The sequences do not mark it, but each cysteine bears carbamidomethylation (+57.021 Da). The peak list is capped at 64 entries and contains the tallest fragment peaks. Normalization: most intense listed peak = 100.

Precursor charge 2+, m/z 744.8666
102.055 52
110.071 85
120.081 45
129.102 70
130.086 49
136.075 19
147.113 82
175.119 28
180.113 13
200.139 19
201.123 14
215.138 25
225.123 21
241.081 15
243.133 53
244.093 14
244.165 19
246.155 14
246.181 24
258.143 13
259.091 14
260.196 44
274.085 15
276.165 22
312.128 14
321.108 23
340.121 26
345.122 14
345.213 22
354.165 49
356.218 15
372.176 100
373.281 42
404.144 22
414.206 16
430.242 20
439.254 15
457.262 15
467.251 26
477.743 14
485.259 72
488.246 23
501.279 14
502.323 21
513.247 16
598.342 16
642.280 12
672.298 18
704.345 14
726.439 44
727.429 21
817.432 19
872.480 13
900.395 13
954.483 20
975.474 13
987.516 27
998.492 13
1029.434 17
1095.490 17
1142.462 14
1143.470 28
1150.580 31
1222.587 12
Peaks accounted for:
102.055  E immonium
110.071  H immonium
129.102  y1-H2O
130.086  y1-NH3
136.075  Y immonium
147.113  y1
321.108  b2
345.213  y3
404.144  b3-H2O
477.743  y8²⁺
672.298  b5
704.345  y6
817.432  y7
954.483  y8
Peptide: [+27.9949]-YETIHLTEEPTK
P(correct): 85%
Modifications: formylation on the N-terminus | Elemental formula: C66H101N15O24 | Monoisotopic mass: 1487.7144 Da | Mass error: +2.9 ppm | Share of listed intensity explained: 30% | Bond coverage: 6 of 11 | From protein: Activity-dependent neuroprotector homeobox protein (ADNP, Q9H2P0) | Location: 936-947 | Neutral mass: 1487.719 Da | Residues whose order the peaks leave open: Y1-E2, T3-I4, T7-E9, P10-T11

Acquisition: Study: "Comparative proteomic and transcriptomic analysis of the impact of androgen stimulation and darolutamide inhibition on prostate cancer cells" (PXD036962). Source organism: Homo sapiens. The sample: strain: VCaP; material: prostate cancer cell line. Protein digestion was performed with trypsin. Instrument: Q Exactive Plus (fragmentation by HCD).